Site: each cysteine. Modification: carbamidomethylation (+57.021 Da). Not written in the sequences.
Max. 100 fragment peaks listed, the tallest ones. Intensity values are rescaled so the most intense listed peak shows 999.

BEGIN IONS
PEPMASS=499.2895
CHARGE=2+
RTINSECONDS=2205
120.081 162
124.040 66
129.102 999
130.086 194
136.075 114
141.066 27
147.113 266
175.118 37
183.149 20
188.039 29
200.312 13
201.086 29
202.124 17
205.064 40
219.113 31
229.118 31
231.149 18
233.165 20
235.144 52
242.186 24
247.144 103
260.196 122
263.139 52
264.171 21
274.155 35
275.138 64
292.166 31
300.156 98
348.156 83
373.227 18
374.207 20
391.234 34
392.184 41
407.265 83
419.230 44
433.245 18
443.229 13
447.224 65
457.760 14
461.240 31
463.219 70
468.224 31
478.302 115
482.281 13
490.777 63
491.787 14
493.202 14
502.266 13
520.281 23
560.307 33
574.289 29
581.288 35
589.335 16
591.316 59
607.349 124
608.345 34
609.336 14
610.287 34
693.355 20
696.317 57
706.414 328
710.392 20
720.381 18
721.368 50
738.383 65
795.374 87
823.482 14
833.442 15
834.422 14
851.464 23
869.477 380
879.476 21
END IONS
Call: KYVEAFLK, secure, 99%
Error: +0.0 ppm
Cleavages seen: 7 of 7
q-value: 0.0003
Residues the ladder does not order: none
Assignments:
mz,ion
129.102,y1-H2O
869.477,y7
706.414,y6
147.113,y1
130.086,y1-NH3
120.081,F immonium
607.349,y5
260.196,y2
478.302,y4
136.075,Y immonium
300.156,int(VEA)
348.156,int(EAF)
407.265,y3
463.219,int(YVEA)
447.224,int(VEAF)
738.383,b6
275.138,b2-NH3
490.777,precursor-NH3^2
591.316,b5
235.144,int(YV-CO)
263.139,int(YV)
392.184,int(YVE)
274.155,b2-H2O
391.234,b3
461.240,int(EAFL)
292.166,b2
219.113,int(AF)
229.118,int(VE)
574.289,b5-NH3
201.086,int(EA)
242.186,y2-H2O
851.464,b7
520.281,b4
264.171,a2
374.207,b3-NH3
710.392,a6
373.227,b3-H2O
589.335,y5-H2O
502.266,b4-H2O

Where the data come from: Protein cleavage by trypsin. Data were collected on Q Exactive HF.